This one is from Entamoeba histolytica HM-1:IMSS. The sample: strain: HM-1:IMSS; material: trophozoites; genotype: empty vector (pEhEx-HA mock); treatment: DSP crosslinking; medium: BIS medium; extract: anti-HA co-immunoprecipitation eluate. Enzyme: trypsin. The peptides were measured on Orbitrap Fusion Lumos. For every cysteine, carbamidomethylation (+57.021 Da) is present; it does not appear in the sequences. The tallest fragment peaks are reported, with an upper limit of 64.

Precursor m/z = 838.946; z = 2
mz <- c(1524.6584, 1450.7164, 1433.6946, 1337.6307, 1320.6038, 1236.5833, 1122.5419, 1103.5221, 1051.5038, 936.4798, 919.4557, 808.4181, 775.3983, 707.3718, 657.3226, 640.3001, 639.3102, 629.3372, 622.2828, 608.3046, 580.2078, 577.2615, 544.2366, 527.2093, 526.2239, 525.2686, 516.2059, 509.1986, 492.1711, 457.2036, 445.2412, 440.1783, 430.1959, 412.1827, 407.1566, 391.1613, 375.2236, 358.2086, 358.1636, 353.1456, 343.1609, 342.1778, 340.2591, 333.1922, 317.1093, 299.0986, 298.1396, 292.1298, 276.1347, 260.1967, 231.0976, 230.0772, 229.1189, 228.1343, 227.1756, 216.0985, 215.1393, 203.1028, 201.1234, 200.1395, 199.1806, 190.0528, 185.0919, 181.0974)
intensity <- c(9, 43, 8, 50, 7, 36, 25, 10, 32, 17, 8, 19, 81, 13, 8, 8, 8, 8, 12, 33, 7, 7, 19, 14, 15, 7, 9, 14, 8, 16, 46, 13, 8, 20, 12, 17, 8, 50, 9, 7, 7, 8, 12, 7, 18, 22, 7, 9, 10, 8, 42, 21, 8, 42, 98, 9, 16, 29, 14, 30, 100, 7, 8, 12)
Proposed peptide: IILTNADQTVYSPNK
Certainty: 0.99
Elemental formula: C74H121N19O25
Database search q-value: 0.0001
Protein match: Filopodin, putative (EHI_080740, C4M9P2)
Residues: 765-779
Stretches of unproven order: P13-K15
Identified fragments:
mz,ion
358.2086,y3 +PNK
445.2412,y4 +S
608.3046,y5 +Y
707.3718,y6 +V
808.4181,y7 +T
936.4798,y8 +Q
1051.5038,y9 +D
1122.5419,y10 +A
1236.5833,y11 +N
1337.6307,y12 +T
1450.7164,y13 +L
227.1756,b2 +II
340.2591,b3 +L
919.4557,y8-NH3
1320.6038,y12-NH3
1433.6946,y13-NH3
199.1806,a2
185.0919,int(SP)
201.1234,int(TV)
215.1393,int(LT)
216.0985,int(TN)